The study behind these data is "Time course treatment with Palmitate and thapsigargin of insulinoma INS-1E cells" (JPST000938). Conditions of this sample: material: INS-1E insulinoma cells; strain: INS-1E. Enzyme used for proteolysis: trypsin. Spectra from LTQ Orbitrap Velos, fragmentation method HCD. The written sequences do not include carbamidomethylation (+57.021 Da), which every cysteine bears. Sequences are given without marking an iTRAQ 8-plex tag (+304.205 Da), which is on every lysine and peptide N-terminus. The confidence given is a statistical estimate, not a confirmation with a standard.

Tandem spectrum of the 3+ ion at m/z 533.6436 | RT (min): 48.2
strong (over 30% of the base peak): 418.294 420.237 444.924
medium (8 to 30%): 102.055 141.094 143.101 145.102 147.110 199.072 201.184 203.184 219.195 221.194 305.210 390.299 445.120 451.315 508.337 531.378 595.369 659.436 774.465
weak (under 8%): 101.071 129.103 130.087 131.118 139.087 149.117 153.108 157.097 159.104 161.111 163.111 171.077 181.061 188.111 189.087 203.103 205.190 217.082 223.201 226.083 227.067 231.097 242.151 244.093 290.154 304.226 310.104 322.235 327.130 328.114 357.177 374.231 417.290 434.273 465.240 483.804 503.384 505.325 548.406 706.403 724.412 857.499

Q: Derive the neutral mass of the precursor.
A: Result 1597.909 Da; calc: (m/z − 1.00728) × 3.

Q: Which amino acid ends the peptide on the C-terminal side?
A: Lysine, written K.

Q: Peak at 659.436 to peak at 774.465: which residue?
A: It works out to 115.029, which fits aspartate (D) (residue mass 115.027).

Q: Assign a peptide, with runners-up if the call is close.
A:
#1 LLQDTESGK [0.99]

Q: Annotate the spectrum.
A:
- imm. Q, 101.071
- imm. E, 102.055
- cleaved tag, 305.210
- int. LQD, 357.177
- a1, 390.299
- b1, 418.294
- y1, 451.315
- a2, 503.384
- y2, 508.337
- b2, 531.378
- y3, 595.369
- b3, 659.436
- y4-H2O, 706.403
- y4, 724.412
- b4, 774.465
- b5-H2O, 857.499

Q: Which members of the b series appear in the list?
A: b1, b2, b3 and b4.

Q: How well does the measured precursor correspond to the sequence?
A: The calculated value is m/z 533.6452, and the resulting error is -2.9 ppm.